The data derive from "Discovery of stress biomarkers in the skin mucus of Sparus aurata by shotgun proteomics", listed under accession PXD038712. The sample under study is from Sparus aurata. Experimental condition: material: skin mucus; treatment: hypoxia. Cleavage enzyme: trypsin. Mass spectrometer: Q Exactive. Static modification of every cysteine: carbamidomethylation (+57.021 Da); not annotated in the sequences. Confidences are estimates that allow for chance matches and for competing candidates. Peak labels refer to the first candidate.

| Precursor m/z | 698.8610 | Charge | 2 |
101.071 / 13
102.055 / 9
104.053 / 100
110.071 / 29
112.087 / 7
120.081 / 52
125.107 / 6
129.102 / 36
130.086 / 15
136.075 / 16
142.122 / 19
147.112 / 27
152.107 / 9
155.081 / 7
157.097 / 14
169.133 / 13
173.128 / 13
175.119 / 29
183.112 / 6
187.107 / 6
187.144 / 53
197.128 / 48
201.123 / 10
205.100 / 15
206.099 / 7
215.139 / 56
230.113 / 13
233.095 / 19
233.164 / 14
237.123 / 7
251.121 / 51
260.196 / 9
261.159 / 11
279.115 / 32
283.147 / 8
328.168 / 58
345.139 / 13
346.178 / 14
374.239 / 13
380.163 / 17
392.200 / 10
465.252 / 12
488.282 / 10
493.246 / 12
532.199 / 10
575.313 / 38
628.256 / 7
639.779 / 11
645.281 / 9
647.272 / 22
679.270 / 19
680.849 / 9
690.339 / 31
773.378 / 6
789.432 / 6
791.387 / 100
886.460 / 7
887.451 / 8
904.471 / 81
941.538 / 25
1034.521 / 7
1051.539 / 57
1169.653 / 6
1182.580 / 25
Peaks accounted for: y7 (791.387), Imm-M (104.053), y8 (904.471), b3-H2O (328.168), y9 (1051.539), b2 (215.139), a2 (187.144), Imm-F (120.081), int. MF-CO (251.121), b2-H2O (197.128), y5 (575.313), y1-H2O (129.102), int. MF (279.115), y6 (690.339), y1 (147.112), y10 (1182.580), int. TM (233.095), int. TMF (380.163), int. TM-CO (205.100), y1-NH3 (130.086), int. FL-CO (233.164), b3 (346.178), y3 (374.239), a4 (465.252), b4 (493.246), int. FL (261.159), y4 (488.282), int. MFL (392.200), y2 (260.196), y8-NH3 (887.451), y8-H2O (886.460), y9-NH3 (1034.521), y7-H2O (773.378)
Peptide: LTMFLTDSNNIK - almost certain
Modified residues: none | Calculated monoisotopic mass: 1395.7068 Da | Intensity explained: 73% | Bond coverage: 10 of 11 | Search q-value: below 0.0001 | Precursor neutral mass: 1395.707 Da | Residues the ladder does not order: L1-T2